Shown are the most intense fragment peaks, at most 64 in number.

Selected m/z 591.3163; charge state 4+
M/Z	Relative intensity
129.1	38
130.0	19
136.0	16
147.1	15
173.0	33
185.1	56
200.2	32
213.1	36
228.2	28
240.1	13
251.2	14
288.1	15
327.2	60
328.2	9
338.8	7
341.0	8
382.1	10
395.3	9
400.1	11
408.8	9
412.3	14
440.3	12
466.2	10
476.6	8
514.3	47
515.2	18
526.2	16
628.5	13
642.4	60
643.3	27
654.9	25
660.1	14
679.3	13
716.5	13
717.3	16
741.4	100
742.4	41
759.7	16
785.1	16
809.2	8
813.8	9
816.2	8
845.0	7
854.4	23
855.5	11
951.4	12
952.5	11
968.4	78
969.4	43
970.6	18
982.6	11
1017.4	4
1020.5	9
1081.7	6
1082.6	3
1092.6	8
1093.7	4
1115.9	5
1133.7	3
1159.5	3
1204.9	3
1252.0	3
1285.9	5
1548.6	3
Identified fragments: none
Peptide: unidentified

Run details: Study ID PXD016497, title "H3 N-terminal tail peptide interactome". Sampled organism(s): Xenopus laevis. Conditions of this sample: material: egg extract; extract: biotinylated H3.3 N-terminal tail peptide pull-down, streptavidin beads. Digestion protease: trypsin. Run on Orbitrap Fusion, fragmented with HCD. Fragment masses are of low resolution, good to about 0.5 m/z.